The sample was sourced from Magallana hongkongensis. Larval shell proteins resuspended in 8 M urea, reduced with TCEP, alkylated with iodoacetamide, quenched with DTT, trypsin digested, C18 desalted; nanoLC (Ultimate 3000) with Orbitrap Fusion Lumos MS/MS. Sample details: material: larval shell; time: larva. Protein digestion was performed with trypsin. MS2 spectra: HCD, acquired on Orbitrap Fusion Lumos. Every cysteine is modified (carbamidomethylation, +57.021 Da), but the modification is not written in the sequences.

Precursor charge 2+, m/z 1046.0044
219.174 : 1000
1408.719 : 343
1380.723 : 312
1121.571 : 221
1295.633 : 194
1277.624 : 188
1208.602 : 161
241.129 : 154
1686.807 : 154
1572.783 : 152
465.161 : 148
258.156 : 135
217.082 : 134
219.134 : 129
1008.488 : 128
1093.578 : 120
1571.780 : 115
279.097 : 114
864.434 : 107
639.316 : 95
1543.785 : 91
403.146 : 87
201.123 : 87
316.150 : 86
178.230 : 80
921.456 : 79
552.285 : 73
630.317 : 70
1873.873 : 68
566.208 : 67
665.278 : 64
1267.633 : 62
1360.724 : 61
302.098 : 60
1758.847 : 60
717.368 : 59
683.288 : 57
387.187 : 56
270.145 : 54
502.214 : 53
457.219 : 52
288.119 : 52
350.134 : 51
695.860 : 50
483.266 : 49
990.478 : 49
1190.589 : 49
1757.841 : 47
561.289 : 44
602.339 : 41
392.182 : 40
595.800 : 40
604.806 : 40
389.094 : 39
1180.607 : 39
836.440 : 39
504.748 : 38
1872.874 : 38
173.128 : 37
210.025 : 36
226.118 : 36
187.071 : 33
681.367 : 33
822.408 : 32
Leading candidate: TRPQFSFGSLSSIYDADTV (0.99)
Modifications: none
Elemental formula: C93H139N23O32
Calculated mass: 2089.9956 Da
Precursor error: -0.7 ppm
Explained intensity: 75%
Backbone bonds with an ion: 14 of 18
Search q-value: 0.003
Precursor neutral mass: 2089.994 Da
Order taken from the database: T1-R2, P3-Q4, F5-S6, T18-V19
Interpreted peaks:
ion	m/z
y2	219.134
y6	683.288
b2	258.156
b4	483.266
b6	717.368
b7	864.434
b8	921.456
b9	1008.488
b9++	504.748
b10	1121.571
b10++	561.289
b11	1208.602
b11++	604.806
b12	1295.633
b13	1408.719
b14	1571.780
b15	1686.807
b16	1757.841
b17	1872.874
y2-H2O	201.123
y3-H2O	316.150
y4-H2O	387.187
y5-H2O	502.214
y6-H2O	665.278
b2-NH3	241.129
b9-H2O	990.478
b10-H2O++	552.285
b11-H2O	1190.589
b11-H2O++	595.800
b12-H2O	1277.624
b12-H2O++	639.316
b13-H2O++	695.860
a7	836.440
a10	1093.578
a11	1180.607
a12	1267.633
a13	1380.723
a14	1543.785
internal DA	187.071
internal DT	217.082
internal PQ	226.118
internal YD	279.097
internal ADT	288.119
internal DAD	302.098
internal YDA	350.134
internal IYD	392.182
internal DADT	403.146
internal YDAD	465.161
b14 13C	1572.783
b16 13C	1758.847
b17 13C	1873.873